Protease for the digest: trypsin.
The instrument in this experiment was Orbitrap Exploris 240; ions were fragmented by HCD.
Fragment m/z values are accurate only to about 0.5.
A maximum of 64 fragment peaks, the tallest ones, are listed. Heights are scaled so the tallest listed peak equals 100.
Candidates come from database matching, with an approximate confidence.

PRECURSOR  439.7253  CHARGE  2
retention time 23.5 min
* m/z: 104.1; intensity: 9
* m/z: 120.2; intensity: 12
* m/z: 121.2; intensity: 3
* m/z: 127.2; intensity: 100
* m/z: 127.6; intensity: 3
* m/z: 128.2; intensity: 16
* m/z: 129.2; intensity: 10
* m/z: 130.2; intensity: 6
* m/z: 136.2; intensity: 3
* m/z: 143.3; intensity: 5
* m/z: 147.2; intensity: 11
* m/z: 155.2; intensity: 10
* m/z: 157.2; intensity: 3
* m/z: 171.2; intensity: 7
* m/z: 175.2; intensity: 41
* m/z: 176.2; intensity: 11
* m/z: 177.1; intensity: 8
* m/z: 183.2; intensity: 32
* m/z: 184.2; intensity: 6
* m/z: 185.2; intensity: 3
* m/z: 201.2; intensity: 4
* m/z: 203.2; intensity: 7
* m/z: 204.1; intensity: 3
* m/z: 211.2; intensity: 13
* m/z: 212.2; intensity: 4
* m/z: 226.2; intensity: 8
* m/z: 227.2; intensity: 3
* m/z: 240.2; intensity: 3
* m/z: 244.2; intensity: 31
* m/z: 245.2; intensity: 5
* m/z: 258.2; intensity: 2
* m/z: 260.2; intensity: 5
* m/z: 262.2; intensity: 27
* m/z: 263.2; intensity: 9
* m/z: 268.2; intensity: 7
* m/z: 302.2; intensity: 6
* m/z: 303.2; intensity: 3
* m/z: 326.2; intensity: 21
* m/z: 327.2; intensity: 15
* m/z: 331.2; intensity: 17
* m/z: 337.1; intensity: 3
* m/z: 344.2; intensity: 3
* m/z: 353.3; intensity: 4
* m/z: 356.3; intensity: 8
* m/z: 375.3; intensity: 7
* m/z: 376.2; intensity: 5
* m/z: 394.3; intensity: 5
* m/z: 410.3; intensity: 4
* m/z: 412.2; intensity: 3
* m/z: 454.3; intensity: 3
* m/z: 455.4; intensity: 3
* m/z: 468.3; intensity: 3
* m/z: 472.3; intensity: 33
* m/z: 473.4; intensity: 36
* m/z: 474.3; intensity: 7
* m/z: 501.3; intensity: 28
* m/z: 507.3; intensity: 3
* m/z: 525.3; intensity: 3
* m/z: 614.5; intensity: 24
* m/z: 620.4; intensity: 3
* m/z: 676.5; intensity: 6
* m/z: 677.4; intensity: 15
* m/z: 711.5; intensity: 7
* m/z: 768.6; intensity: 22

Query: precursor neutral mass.
Neutral mass: 877.436 Da; formula: (m/z − 1.00728) × 2.

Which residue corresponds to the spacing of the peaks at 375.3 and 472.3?
Observed 97.0, residue mass 97.1, matched to proline (P).

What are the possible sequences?
AMGFPLDK [99%]

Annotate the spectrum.
m/z 147.2: y1
m/z 262.2: y2
m/z 375.3: y3
m/z 472.3: y4
m/z 676.5: y6
m/z 203.2: b2
m/z 260.2: b3
m/z 244.2: y2-H2O
m/z 454.3: y4-H2O
m/z 455.4: y4-NH3
m/z 175.2: a2
m/z 104.1: immonium M
m/z 120.2: immonium F

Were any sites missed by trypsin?
It has none.